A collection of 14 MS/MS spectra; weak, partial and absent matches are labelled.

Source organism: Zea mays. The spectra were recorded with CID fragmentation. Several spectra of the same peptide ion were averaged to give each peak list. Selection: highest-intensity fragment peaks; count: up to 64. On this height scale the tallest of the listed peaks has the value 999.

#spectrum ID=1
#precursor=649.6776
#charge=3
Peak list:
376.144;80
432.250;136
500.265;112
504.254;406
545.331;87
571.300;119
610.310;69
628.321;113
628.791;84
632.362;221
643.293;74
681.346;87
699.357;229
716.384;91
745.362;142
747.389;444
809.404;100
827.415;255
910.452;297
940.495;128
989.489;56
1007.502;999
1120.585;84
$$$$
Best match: ALSEVAGAQLPYDSLSAVR [0.99]
Modifications: none
Monoisotopic mass: 1946.0109 Da
Bond coverage: 11 of 18
What each peak is:
int PYD 376.144
y(4) 432.250
b(5) 500.265
y(9)^2 504.254
y(5) 545.331
b(6) 571.300
b(7)-18 610.310
b(7) 628.321
y(6) 632.362
b(8)-18 681.346
b(8) 699.357
y(7) 747.389
b(9)-18 809.404
b(9) 827.415
y(8) 910.452
b(10) 940.495
y(9)-18 989.489
y(9) 1007.502
y(10) 1120.585

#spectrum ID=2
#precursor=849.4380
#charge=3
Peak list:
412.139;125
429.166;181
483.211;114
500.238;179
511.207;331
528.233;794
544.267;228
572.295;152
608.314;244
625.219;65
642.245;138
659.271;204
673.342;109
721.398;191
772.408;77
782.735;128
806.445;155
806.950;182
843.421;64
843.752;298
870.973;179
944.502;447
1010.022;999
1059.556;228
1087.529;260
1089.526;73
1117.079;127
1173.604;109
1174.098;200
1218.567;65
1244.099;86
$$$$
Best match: AENNVMFEGILLKPSMVTPGAEAK [0.99]
Modifications: none
Monoisotopic mass: 2545.2920 Da
Bond coverage: 13 of 23
What each peak is:
b(4)-17 412.139
b(4) 429.166
a(5) 500.238
b(5)-17 511.207
b(5) 528.233
y(11)^2 544.267
y(6) 572.295
y(12)^2 608.314
b(6)-17 642.245
b(6) 659.271
y(7) 673.342
y(14)^2 721.398
y(8) 772.408
y(22)^3 782.735
y(16)^2 806.445
y(16)^2 isotope 806.950
precursor-18^3 843.421
precursor-17^3 843.752
y(17)^2 870.973
y(18)^2 944.502
y(19)^2 1010.022
y(20)^2 1059.556
y(11) 1087.529
y(22)^2 1173.604
y(22)^2 isotope 1174.098
b(11) 1218.567

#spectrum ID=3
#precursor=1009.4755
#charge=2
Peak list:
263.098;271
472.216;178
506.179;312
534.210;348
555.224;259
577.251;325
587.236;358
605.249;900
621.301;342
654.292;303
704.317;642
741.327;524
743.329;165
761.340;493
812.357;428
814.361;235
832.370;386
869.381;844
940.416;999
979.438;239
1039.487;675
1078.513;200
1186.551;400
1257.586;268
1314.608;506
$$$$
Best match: DFVN(deam)GAVGAFVAGASVC(cam)GYR [0.99]
Modifications: deamidation on N4 and carbamidomethylation on C17
Monoisotopic mass: 2016.9364 Da
Bond coverage: 13 of 19
What each peak is:
b(2) 263.098
b(5) 534.210
y(4) 555.224
a(6) 577.251
b(6)-18 587.236
b(6) 605.249
y(5) 654.292
b(7) 704.317
y(6) 741.327
b(8)-18 743.329
b(8) 761.340
y(7) 812.357
b(9)-18 814.361
b(9) 832.370
y(8) 869.381
y(9) 940.416
b(10) 979.438
y(10) 1039.487
b(11) 1078.513
y(11) 1186.551
y(12) 1257.586
y(13) 1314.608

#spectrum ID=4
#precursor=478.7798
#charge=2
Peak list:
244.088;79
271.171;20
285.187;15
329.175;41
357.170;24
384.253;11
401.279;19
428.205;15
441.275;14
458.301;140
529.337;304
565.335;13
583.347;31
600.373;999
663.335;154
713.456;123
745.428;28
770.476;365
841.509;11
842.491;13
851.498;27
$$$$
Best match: DAGLAAGLLR [0.65]; or DAGIAAGLIR [0.35]
What each peak is, taking the likeliest candidate:
b(3) 244.088
y(2)-17 271.171
a(4) 329.175
b(4) 357.170
y(3)-17 384.253
y(3) 401.279
b(5) 428.205
y(4)-17 441.275
y(4) 458.301
y(5) 529.337
y(6)-17 583.347
y(6) 600.373
y(7) 713.456
y(8) 770.476
y(9) 841.509

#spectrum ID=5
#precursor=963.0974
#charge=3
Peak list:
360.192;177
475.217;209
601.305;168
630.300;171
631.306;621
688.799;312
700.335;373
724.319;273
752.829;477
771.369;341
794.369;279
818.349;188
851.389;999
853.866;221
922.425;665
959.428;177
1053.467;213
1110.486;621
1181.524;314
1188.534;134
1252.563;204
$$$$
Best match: AAGMGAGLAAGMTAGMGAGMAAGMAGYGVDGQR [0.90]
Modifications: none
Monoisotopic mass: 2886.2703 Da
Bond coverage: 14 of 32
What each peak is:
y(3) 360.192
y(4) 475.217
y(6) 631.306
b(9) 700.335
b(10) 771.369
y(7) 794.369
y(8) 851.389
y(9) 922.425
b(12) 959.428
y(10) 1053.467
y(11) 1110.486
y(12) 1181.524
b(15) 1188.534
y(13) 1252.563

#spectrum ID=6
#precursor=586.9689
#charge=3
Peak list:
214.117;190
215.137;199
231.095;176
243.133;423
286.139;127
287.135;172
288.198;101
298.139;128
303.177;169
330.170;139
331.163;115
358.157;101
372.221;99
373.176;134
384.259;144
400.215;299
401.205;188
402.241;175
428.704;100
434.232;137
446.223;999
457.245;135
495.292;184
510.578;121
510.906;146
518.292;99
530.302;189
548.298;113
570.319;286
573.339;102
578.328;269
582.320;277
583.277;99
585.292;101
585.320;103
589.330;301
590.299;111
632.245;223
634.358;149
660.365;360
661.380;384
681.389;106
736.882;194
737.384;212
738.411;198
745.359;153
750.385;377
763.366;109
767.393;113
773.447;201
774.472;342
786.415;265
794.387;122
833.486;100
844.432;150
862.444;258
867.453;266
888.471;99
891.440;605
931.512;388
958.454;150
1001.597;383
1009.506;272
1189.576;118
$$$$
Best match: AVAEHGPTVFYGGAVGAR [0.90]
Modifications: none
Monoisotopic mass: 1757.8849 Da
Bond coverage: 7 of 17
What each peak is:
y(3) 303.177
b(8)-18^2 373.176
y(4) 402.241
y(6) 530.302
b(8)-18 745.359
y(8) 750.385
b(8) 763.366
y(17)^2 844.432
b(9) 862.444
b(10) 1009.506

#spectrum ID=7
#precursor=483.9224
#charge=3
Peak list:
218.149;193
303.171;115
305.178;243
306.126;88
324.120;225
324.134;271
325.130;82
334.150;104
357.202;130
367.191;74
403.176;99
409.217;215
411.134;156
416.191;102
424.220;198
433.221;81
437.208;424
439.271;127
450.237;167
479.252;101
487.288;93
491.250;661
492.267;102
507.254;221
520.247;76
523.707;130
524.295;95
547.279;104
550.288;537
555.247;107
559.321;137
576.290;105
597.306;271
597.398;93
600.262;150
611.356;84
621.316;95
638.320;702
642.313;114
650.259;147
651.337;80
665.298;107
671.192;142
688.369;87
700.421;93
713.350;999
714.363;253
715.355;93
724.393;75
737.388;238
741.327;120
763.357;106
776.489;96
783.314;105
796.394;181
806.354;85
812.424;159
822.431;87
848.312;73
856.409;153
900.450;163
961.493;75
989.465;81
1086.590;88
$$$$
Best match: AHDILYVFWSAK [0.99]
Modifications: none
Monoisotopic mass: 1448.7452 Da
Bond coverage: 9 of 11
What each peak is:
y(2) 218.149
y(3) 305.178
b(3) 324.134
int FW 334.150
a(4) 409.217
int VFW 433.221
b(4) 437.208
int HDIL 479.252
y(4) 491.250
int VFWS 520.247
b(5) 550.288
y(10)^2 621.316
y(5) 638.320
b(6) 713.350
b(6) isotope 714.363
b(6) 2nd isotope 715.355
y(6) 737.388
b(7) 812.424
y(7) 900.450

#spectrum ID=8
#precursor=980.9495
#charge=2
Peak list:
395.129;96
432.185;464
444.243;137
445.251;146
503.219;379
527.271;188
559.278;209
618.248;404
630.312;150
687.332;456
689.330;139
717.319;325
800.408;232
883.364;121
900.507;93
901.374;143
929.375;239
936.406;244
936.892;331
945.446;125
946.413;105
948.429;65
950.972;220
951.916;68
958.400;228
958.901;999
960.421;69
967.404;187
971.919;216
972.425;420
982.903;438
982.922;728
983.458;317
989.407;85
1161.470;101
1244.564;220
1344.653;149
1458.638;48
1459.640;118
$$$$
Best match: AAM(ox)AAADVDDDVLGADPTAR [0.99]
Modifications: oxidation on M3
Monoisotopic mass: 1959.8844 Da
Bond coverage: 10 of 19
What each peak is:
b(5) 432.185
y(4) 444.243
b(6) 503.219
y(5) 559.278
b(7) 618.248
y(6) 630.312
y(7) 687.332
b(8) 717.319
y(8) 800.408
b(10)-64 883.364
y(18)-17^2 901.374
b(10)-18 929.375
y(19)-18^2 936.406
y(19)-17^2 936.892
y(19)^2 945.446
precursor-18^2 971.919
precursor-17^2 972.425
b(12) 1161.470
y(12) 1244.564
y(14) 1458.638

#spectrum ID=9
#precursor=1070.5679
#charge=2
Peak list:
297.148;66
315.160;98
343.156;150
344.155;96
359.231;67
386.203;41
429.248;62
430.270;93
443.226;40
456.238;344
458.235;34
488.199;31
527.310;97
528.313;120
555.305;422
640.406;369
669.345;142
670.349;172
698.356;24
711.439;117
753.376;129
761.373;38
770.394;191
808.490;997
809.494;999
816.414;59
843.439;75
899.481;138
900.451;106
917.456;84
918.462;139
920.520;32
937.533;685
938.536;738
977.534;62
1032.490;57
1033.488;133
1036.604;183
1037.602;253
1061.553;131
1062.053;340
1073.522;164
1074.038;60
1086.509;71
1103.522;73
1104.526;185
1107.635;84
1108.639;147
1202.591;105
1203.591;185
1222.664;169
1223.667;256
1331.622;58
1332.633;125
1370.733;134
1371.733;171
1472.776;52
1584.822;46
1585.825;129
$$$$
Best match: ADGVLVN(deam)TFDAVEPAPLAALR [0.99]
Modifications: deamidation on N7
Monoisotopic mass: 2139.1212 Da
Bond coverage: 14 of 20
What each peak is:
a(4) 315.160
b(4) 343.156
y(3) 359.231
y(4) 430.270
b(5) 456.238
a(6) 527.310
b(6) 555.305
y(6) 640.406
b(7) 670.349
y(7) 711.439
b(8)-18 753.376
y(8) 808.490
y(8) isotope 809.494
y(17)^2 899.481
b(9)-18 900.451
b(9) 918.462
y(9)-17 920.520
y(9) 937.533
y(9) isotope 938.536
y(19)^2 977.534
b(10) 1033.488
y(10) 1036.604
precursor-18^2 1061.553
precursor-17^2 1062.053
b(11)-18 1086.509
b(11) 1104.526
y(11) 1107.635
b(12) 1203.591
y(12) 1222.664
b(13) 1332.633
y(15) 1585.825

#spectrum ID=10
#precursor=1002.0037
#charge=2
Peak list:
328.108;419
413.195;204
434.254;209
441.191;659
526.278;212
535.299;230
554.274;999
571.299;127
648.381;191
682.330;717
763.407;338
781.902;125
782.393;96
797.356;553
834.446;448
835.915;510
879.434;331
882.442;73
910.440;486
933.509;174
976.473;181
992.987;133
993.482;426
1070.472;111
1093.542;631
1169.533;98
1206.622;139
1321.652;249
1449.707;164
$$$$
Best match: DPDLLQDIC(cam)VADLTSTVK [0.99]
Modifications: carbamidomethylation on C9
Monoisotopic mass: 2001.9929 Da
Bond coverage: 12 of 17
What each peak is:
b(3) 328.108
a(4) 413.195
y(4) 434.254
b(4) 441.191
a(5) 526.278
y(5) 535.299
b(5) 554.274
y(6) 648.381
b(6) 682.330
y(7) 763.407
y(14)^2 781.902
y(14)^2 isotope 782.393
b(7) 797.356
y(8) 834.446
a(8) 882.442
b(8) 910.440
y(9) 933.509
precursor-18^2 992.987
precursor-17^2 993.482
b(9) 1070.472
y(10) 1093.542
b(10) 1169.533
y(11) 1206.622
y(12) 1321.652
y(13) 1449.707

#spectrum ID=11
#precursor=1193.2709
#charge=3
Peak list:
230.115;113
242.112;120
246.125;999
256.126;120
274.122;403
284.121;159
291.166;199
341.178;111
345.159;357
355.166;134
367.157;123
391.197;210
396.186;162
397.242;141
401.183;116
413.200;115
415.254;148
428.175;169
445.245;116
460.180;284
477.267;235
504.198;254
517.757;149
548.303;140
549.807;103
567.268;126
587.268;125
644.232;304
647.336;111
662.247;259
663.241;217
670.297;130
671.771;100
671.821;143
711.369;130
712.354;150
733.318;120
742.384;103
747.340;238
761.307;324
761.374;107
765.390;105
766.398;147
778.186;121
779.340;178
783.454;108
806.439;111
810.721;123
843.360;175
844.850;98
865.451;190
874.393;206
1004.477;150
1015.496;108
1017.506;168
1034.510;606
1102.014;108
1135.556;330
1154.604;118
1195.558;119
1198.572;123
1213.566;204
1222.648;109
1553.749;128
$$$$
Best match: C(cam)IADSDVITQVIEEKFPTPSLVTPPEYASVGSK [0.90]
Modifications: carbamidomethylation on C1
Monoisotopic mass: 3576.7909 Da
Bond coverage: 14 of 32
What each peak is:
int TQ 230.115
a(2) 246.125
b(2) 274.122
y(3) 291.166
b(3) 345.159
int PSLV 397.242
b(4) 460.180
y(5) 477.267
y(10)^2 517.757
y(6) 548.303
b(6)-18 644.232
b(6) 662.247
b(6) isotope 663.241
y(7) 711.369
a(7) 733.318
b(7) 761.307
y(15)^2 766.398
y(17)^2 865.451
b(8) 874.393
b(18)-17^2 1015.496
y(10) 1034.510
y(11) 1135.556

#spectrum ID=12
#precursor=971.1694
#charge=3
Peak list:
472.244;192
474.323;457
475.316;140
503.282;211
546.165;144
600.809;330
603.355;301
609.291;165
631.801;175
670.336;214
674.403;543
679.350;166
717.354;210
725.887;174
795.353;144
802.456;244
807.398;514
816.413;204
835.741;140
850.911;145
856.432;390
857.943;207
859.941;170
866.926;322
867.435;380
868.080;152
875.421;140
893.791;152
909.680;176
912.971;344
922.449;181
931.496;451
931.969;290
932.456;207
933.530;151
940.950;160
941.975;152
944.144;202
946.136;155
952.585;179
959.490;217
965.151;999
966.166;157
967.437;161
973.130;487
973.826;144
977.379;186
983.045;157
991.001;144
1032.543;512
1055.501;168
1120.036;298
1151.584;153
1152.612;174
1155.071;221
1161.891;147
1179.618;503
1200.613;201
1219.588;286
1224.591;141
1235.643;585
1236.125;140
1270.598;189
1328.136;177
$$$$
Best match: DTKPQFQEIISSSK(ac)TFTEQAETLLK [0.99]
Modifications: acetylation on K14
Monoisotopic mass: 2910.4862 Da
Bond coverage: 13 of 24
From protein: ATP synthase subunit alpha, chloroplastic (atpA, P05022)
Organism: Zea mays
What each peak is:
y(4) 474.323
b(10)^2 600.809
y(5) 603.355
y(6) 674.403
b(6) 717.354
y(12)^2 725.887
y(7) 802.456
b(14)-18^2 807.398
b(14)^2 816.413
y(15)^2 856.432
b(15)-18^2 857.943
b(15)^2 866.926
b(15)^2 isotope 867.435
y(16)^2 912.971
y(8) 931.496
b(16)-17^2 931.969
b(16)-17^2 isotope 932.456
precursor-18^3 965.151
b(17)^2 991.001
y(9) 1032.543
b(18)^2 1055.501
b(20)^2 1155.071
y(10) 1179.618
b(10) 1200.613
b(21)^2 1219.588
y(21)^2 1235.643
y(21)^2 isotope 1236.125
b(11)-17 1270.598

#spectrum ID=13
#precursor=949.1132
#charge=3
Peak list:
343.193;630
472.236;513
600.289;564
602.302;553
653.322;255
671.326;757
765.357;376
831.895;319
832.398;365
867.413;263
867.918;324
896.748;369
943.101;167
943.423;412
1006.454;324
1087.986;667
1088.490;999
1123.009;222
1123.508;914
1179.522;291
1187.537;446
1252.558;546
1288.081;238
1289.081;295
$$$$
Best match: ASLAEQAYDYAFVHVSAAGEYPAVC(cam)R [0.90]
Modifications: carbamidomethylation on C25
Monoisotopic mass: 2844.3177 Da
Bond coverage: 9 of 25
What each peak is:
b(4) 343.193
b(5) 472.236
b(6) 600.289
y(5) 602.302
b(7)-18 653.322
b(7) 671.326
y(6) 765.357
y(15)^2 831.895
y(15)^2 isotope 832.398
y(16)^2 867.413
y(16)^2 isotope 867.918
precursor-18^3 943.101
precursor-17^3 943.423
y(18)^2 1006.454
y(19)^2 1087.986
y(19)^2 isotope 1088.490
y(20)^2 1123.508
y(21)^2 1187.537

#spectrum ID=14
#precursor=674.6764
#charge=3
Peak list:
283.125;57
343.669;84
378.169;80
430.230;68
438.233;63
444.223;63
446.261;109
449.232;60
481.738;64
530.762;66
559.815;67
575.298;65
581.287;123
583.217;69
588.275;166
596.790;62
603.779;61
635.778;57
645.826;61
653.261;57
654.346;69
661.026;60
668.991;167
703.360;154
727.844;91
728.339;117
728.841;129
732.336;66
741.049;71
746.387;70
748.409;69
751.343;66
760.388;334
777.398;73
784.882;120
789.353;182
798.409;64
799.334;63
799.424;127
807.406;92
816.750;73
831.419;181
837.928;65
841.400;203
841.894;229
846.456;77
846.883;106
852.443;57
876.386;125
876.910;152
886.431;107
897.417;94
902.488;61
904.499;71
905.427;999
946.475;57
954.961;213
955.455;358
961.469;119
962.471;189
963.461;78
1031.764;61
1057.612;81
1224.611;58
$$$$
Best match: C(cam)VLSQPLYVMAGQEITGR [0.99]
Modifications: carbamidomethylation on C1
Monoisotopic mass: 2021.0074 Da
Bond coverage: 9 of 17
What each peak is:
y(6)-17^2 343.669
y(4) 446.261
y(9)^2 481.738
y(5) 575.298
b(5) 588.275
y(11)-18^2 603.779
precursor-17^3 668.991
y(6) 703.360
y(7) 760.388
b(7) 798.409
y(8) 831.419
b(8) 961.469
y(9) 962.471
y(9) isotope 963.461
y(11) 1224.611